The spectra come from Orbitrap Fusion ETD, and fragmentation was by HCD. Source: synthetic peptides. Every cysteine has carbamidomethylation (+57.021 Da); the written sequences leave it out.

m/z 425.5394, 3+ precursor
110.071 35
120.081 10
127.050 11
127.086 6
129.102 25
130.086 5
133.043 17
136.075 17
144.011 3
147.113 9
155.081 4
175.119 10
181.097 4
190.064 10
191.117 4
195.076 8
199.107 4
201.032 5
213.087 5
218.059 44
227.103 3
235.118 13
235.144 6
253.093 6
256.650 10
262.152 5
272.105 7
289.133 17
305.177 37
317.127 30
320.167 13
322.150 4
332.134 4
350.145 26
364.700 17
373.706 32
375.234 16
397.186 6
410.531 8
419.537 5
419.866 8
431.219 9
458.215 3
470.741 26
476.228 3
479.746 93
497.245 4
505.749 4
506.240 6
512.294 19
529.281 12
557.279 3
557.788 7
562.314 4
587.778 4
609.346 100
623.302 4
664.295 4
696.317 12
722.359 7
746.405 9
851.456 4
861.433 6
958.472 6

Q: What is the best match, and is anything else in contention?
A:
#1 CGVPDHPHLSR (very high, 99%)

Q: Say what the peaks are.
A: imm H at 110.071, a1 at 133.043, y1 at 175.119, a2 at 190.064, int(PD) at 213.087, b2 at 218.059, int(HP) at 235.118, int(DH) at 253.093, y4^2 at 256.650, y2 at 262.152, a3 at 289.133, y5^2 at 305.177, b3 at 317.127, y8^3 at 320.167, int(PDH) at 350.145, y6-H2O^2 at 364.700, y6^2 at 373.706, y3 at 375.234, precursor-H2O^3 at 419.537, precursor-NH3^3 at 419.866, y7^2 at 431.219, y8-H2O^2 at 470.741, y8^2 at 479.746, y4 at 512.294, y9^2 at 529.281, y10^2 at 557.788, y5 at 609.346, y6 at 746.405, y7 at 861.433